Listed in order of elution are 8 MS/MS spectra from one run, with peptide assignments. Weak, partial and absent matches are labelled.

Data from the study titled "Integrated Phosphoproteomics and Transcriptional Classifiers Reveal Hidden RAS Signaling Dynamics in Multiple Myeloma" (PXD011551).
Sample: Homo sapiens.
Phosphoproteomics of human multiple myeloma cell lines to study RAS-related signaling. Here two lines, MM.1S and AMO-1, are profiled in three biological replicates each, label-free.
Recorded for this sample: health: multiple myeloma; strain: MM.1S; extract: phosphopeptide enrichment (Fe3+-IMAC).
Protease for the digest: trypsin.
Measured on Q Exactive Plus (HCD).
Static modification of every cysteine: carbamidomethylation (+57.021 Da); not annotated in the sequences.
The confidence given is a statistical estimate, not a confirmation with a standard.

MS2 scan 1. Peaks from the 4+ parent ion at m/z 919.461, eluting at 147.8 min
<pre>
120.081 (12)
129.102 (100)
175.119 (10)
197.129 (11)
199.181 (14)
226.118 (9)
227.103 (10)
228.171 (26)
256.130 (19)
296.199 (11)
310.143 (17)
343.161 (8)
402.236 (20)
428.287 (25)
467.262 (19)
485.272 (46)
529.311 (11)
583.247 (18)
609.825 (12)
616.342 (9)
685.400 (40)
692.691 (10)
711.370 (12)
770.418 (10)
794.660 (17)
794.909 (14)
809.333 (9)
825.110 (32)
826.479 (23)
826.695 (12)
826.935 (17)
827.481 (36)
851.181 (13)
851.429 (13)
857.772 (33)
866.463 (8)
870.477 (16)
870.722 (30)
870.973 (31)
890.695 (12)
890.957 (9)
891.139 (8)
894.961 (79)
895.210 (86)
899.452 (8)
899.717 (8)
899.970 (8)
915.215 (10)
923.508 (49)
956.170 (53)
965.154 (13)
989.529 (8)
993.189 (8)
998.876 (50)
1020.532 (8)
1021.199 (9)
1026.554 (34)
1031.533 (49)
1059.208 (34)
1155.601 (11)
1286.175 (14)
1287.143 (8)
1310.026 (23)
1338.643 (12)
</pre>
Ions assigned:
y1 +R: 175.119
y6: 685.400
y10++: 609.825
y18+++: 692.691
y23+++: 857.772
y26+++ +PVV: 956.170
y28+++ +PE: 1031.533
y30++++ +KT(+79.97): 851.181
b4: 402.236
b5 +T(+79.97): 583.247
b7 +PE: 809.333
b3-H2O: 256.130
b5-H3PO4: 485.272
b7-H3PO4: 711.370
p-H3PO4++++: 894.961
p-NH3++++: 915.215
PVV internal: 296.199
y30++++ M+1: 851.429
p-H3PO4++++ M+1: 895.210
Proposed sequence: SSVKT(+79.97)PEPVVPTAPELRPSTSTDRPVT(+79.97)PKPTSR (speculative, 30%) / SS(+79.97)VKTPEPVVPTAPELRPSTSTDRPVT(+79.97)PKPTSR (speculative, 15%) / S(+79.97)SVKTPEPVVPTAPELRPSTSTDRPVT(+79.97)PKPTSR (speculative, 15%)

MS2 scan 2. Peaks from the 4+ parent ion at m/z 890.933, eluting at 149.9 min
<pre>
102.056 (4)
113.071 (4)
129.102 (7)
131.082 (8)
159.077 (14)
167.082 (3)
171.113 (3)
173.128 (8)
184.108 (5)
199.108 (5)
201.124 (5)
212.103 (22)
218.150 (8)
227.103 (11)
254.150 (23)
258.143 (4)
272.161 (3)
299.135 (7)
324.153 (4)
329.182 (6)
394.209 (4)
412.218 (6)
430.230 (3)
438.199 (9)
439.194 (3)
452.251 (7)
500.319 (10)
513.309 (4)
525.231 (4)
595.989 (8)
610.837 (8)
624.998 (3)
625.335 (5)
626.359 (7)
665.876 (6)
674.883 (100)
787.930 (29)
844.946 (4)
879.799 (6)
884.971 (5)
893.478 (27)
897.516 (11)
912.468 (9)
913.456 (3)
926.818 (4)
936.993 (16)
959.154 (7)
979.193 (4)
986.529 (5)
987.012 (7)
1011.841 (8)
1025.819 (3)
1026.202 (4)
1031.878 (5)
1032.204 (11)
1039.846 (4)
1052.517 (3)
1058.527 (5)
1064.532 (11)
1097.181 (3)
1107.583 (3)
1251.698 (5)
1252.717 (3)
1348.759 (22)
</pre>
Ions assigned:
y2 +AK: 218.150
y8: 897.516
y9++ +K: 513.309
y11 +PE: 1251.698
y11++: 626.359
y12 +P: 1348.759
y12++: 674.883
y14++ +PE: 787.930
y15++ +N: 844.946
y16++ +P: 893.478
y16+++: 595.989
y17++ +S: 936.993
y17+++: 624.998
y18++ +V: 986.529
y20++ +LE: 1107.583
y24+++: 912.468
y30+++: 1097.181
b2 +AS: 159.077
b3 +L: 272.161
b4 +G: 329.182
b5 +T: 430.230
y1-H2O: 129.102
y2-NH3: 201.124
y12-H2O++: 665.876
y16-NH3++: 884.971
b3-H2O: 254.150
b5-H2O: 412.218
a2: 131.082
LG internal: 171.113
PN-CO internal: 184.108
TP internal: 199.108
PN internal: 212.103
PE internal: 227.103
EK internal: 258.143
SPN internal: 299.135
PEP internal: 324.153
PNPE internal: 438.199
PPEK internal: 452.251
E immonium: 102.056
y17+++ M+1: 625.335
Proposed sequence: ASLGTGTAS(+79.97)PRTS(+79.97)LEVSPNPEPPEKPVRTPEAK (tentative, 40%) / ASLGTGT(+79.97)AS(+79.97)PRTSLEVSPNPEPPEKPVRTPEAK (speculative, 20%) / ASLGTGTAS(+79.97)PRT(+79.97)SLEVSPNPEPPEKPVRTPEAK (speculative, 15%) / ASLGTGT(+79.97)ASPRTS(+79.97)LEVSPNPEPPEKPVRTPEAK (speculative, 5%)

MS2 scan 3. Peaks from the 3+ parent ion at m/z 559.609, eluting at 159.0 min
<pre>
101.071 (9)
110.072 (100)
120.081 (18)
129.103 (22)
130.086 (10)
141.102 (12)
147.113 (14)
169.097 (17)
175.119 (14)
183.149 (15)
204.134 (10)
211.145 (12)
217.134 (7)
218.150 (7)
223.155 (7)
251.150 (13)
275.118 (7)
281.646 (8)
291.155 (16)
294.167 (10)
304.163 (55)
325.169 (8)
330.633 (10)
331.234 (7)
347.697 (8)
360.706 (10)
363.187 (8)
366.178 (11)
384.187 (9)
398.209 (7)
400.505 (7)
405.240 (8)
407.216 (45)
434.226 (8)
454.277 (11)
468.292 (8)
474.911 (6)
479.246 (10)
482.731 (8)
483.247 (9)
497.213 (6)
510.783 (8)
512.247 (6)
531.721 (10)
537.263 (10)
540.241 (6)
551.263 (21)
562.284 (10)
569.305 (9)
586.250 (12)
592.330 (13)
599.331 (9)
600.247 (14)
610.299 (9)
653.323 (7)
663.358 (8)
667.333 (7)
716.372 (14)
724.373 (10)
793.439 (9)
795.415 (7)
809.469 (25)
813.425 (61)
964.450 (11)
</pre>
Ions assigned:
y1 +K: 147.113
y2 +G: 204.134
y4 +HL: 454.277
y5 +D: 569.305
y6 +F: 716.372
y7 +P: 813.425
y7++: 407.216
b2 +IP: 211.145
y1-H2O: 129.103
y1-NH3: 130.086
y7-H2O: 795.415
y7-H2O++: 398.209
a2: 183.149
DHL internal: 366.178
PASQ internal: 384.187
PFDH internal: 497.213
PFDHL internal: 610.299
Q immonium: 101.071
H immonium: 110.072
F immonium: 120.081
Proposed sequence: IPASQTS(+79.97)VPFDHLGK (tentative, 45%) / IPASQT(+79.97)SVPFDHLGK (speculative, 30%) / IPAS(+79.97)QTSVPFDHLGK (speculative, 25%)

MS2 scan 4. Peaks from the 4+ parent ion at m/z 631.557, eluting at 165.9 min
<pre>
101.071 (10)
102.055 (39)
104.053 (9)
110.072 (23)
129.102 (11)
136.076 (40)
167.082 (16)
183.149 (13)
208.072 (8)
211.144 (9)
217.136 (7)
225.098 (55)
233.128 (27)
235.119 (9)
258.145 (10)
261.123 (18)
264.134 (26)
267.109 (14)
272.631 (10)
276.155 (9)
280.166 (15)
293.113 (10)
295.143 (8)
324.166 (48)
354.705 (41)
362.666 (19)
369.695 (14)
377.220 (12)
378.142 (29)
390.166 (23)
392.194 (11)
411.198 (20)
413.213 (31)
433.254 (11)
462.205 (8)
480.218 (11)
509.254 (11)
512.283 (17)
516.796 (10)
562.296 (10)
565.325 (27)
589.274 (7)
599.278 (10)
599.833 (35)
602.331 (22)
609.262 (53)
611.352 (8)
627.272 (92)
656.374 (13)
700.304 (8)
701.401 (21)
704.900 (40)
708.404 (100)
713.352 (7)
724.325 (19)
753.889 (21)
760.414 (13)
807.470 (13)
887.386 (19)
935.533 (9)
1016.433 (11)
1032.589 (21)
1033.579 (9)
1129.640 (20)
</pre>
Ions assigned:
y2 +EK: 276.155
y3 +H: 413.213
y4 +V: 512.283
y5 +V: 611.352
y6 +P: 708.404
y6++: 354.705
y7 +V: 807.470
y8 +Q: 935.533
y9 +P: 1032.589
y9++: 516.796
y10 +P: 1129.640
y10++: 565.325
y10+++: 377.220
y13++ +PIS(+79.97): 753.889
b2 +SH: 225.098
b3 +V: 324.166
b4 +S: 411.198
b6 +SE: 627.272
b7 +P: 724.325
b7++: 362.666
b8 +Y: 887.386
b9 +E: 1016.433
y1-H2O: 129.102
y2-H2O: 258.145
y11-H3PO4++: 599.833
y12-H3PO4++: 656.374
y13-H3PO4++: 704.900
b5-H2O: 480.218
b6-H2O: 609.262
a6: 599.278
PI-CO internal: 183.149
PI internal: 211.144
PY-CO internal: 233.128
PY internal: 261.123
HE internal: 267.109
YE internal: 293.113
PIS(+79.97) internal: 378.142
EPY internal: 390.166
PVVH internal: 433.254
PVVHE internal: 562.296
PIS(+79.97)PPQ internal: 700.304
Q immonium: 101.071
E immonium: 102.055
H immonium: 110.072
Y immonium: 136.076
Proposed sequence: SHVSSEPYEPIS(+79.97)PPQVPVVHEK as its M+1 isotope (good, 90%)

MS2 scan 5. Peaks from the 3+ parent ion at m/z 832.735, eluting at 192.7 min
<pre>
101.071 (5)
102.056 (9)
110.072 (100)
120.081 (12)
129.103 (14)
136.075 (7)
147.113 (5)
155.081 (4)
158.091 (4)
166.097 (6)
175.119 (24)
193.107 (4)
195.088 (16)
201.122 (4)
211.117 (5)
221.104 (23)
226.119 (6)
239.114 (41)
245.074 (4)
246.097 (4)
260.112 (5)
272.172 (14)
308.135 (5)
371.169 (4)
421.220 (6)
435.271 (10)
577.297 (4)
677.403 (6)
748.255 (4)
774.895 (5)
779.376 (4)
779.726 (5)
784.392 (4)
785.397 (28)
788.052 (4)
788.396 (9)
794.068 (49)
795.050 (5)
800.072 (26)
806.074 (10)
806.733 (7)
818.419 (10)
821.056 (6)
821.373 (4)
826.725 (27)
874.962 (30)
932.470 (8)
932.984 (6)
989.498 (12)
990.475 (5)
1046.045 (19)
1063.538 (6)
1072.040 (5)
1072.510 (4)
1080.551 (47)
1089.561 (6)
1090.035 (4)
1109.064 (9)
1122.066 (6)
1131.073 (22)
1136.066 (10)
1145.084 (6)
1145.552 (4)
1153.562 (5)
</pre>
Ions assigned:
y1 +R: 175.119
y3 +FL: 435.271
y5 +IE: 677.403
y8 +EQE: 1063.538
y12++: 774.895
y13++ +S: 818.419
y14++ +L: 874.962
y15++ +D: 932.470
y16++ +N: 989.498
y17++ +L: 1046.045
b2 +HT: 239.114
b6: 748.255
y1-NH3: 158.091
y18-H3PO4++: 1080.551
y19-H3PO4++: 1131.073
b2-H2O: 221.104
b3-H3PO4: 308.135
b4-H3PO4: 421.220
a2: 211.117
p-H3PO4+++: 800.072
p-H2O+++: 826.725
LS internal: 201.122
DE internal: 245.074
Q immonium: 101.071
E immonium: 102.056
H immonium: 110.072
F immonium: 120.081
Proposed sequence: HTS(+79.97)LNDLSLTRDEQEIEFLR (firm, 98%)

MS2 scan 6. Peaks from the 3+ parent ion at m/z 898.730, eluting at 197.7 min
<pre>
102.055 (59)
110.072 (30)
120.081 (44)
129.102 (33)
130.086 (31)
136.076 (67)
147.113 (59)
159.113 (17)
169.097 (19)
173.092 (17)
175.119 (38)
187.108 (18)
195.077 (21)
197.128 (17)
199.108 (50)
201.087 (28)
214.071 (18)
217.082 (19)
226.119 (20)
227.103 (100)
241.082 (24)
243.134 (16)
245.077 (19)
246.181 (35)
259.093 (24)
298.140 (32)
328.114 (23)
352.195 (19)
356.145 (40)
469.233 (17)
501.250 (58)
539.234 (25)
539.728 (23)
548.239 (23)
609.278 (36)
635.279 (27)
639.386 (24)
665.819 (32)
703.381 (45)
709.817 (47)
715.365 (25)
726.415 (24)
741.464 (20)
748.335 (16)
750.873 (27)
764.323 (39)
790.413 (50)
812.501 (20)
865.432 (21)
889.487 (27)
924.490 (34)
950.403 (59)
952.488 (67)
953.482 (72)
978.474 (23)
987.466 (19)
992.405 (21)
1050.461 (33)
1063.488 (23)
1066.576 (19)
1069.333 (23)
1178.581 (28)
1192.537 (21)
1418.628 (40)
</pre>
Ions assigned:
y1 +R: 175.119
y5: 635.279
y6 +E: 764.323
y7 +W: 950.403
y8 +L: 1063.488
y9 +E: 1192.537
y11 +PE: 1418.628
y11++: 709.817
b2 +SV: 187.108
b10: 1050.461
b2-H2O: 169.097
b10-H3PO4: 952.488
b12-H3PO4: 1178.581
a2: 159.113
APG internal: 226.119
EPE internal: 356.145
PEEL internal: 469.233
E immonium: 102.055
Proposed sequence: SVS(+79.97)SERAPGVPEPEELWEAEMER (speculative, 35%) / S(+79.97)VSSERAPGVPEPEELWEAEMER (speculative, 30%) / SVSS(+79.97)ERAPGVPEPEELWEAEMER (speculative, 20%)

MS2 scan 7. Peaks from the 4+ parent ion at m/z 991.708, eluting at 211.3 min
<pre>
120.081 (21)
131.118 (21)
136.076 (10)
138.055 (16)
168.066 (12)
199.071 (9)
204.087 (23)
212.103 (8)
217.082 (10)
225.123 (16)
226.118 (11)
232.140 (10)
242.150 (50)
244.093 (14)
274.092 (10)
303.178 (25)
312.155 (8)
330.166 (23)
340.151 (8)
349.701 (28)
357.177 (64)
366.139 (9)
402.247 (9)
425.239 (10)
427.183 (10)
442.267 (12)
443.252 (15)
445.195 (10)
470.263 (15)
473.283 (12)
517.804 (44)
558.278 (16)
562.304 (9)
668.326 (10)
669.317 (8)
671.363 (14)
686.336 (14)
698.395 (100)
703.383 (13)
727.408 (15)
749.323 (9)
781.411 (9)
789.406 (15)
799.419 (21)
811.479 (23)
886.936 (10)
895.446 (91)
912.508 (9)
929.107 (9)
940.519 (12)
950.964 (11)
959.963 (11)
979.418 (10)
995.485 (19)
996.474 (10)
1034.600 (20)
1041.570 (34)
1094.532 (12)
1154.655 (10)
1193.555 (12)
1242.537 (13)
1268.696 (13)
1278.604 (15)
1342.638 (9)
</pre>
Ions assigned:
y2 +GR: 232.140
y3 +A: 303.178
y4 +V: 402.247
y5 +A: 473.283
y7 +PQ: 698.395
y7++: 349.701
y8 +L: 811.479
y9 +E: 940.519
y10 +T: 1041.570
y11 +I: 1154.655
y12 +N: 1268.696
y13++ +H: 703.383
y15++ +GD: 789.406
y17++ +PD: 895.446
y18++ +E: 959.963
y19++ +A: 995.485
b2 +LQ: 242.150
b3 +D: 357.177
b4 +I: 470.263
b6 +SE: 686.336
b7 +L: 799.419
b8 +L: 912.508
y17-NH3++: 886.936
y18-H2O++: 950.964
y23-H3PO4++: 1242.537
b2-NH3: 225.123
b3-NH3: 340.151
b6-H2O: 668.326
b7-H2O: 781.411
a4: 442.267
SE-H2O internal: 199.071
SE internal: 217.082
PQ internal: 226.118
QD internal: 244.093
ISE-H2O internal: 312.155
ISE internal: 330.166
EAEP internal: 427.183
ISEL internal: 443.252
DISE internal: 445.195
Proposed sequence: LQDISELLATGAGLS(+79.97)ES(+79.97)EAEPDGDHNITELPQAVAGR (tentative, 60%) / LQDISELLAT(+79.97)GAGLSES(+79.97)EAEPDGDHNITELPQAVAGR (speculative, 20%) / LQDISELLAT(+79.97)GAGLS(+79.97)ESEAEPDGDHNITELPQAVAGR (speculative, 15%)

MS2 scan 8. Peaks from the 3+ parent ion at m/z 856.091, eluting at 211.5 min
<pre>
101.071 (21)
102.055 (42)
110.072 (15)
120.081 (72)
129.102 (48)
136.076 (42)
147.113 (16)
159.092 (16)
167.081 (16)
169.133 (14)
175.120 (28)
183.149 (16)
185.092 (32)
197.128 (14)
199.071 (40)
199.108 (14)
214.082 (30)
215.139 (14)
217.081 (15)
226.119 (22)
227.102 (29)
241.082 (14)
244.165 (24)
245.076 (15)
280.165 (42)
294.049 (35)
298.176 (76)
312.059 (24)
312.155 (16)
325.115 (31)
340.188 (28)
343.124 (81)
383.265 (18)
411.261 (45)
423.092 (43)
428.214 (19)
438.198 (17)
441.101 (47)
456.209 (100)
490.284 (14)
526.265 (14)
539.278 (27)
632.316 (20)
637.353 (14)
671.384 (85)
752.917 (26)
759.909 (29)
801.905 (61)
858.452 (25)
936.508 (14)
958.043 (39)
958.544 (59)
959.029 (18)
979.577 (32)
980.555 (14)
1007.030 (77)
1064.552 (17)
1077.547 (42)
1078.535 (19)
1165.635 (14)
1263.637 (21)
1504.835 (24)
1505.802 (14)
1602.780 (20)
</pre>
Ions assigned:
y1 +R: 175.120
y7: 671.384
y10 +PKT(+79.97): 1077.547
y10++: 539.278
y11 +W: 1263.637
y11++: 632.316
y14++ +PEI: 801.905
y15++ +L: 858.452
y18++ +PSI: 1007.030
b3 +S(+79.97)GS: 312.059
b4 +E: 441.101
y10-H3PO4: 979.577
y10-H3PO4++: 490.284
y11-H3PO4: 1165.635
y14-H3PO4: 1504.835
y14-H3PO4++: 752.917
y18-H3PO4++: 958.043
b3-H3PO4: 214.082
b3-H2O: 294.049
b4-H3PO4: 343.124
b4-H2O: 423.092
b5-H3PO4: 456.209
PS-H2O internal: 167.081
PS internal: 185.092
SE-H2O internal: 199.071
PE-CO internal: 199.108
SE internal: 217.081
PE internal: 227.102
LPS-H2O internal: 280.165
LPS internal: 298.176
ELP internal: 340.188
LPSI internal: 411.261
PEIW internal: 526.265
PSILPE internal: 637.353
E immonium: 102.055
W immonium: 159.092
y18-H3PO4++ M+1: 958.544
Proposed sequence: S(+79.97)GSELPSILPEIWPKT(+79.97)PSAAAVR (tentative, 45%) / SGS(+79.97)ELPSILPEIWPKT(+79.97)PSAAAVR (tentative, 45%)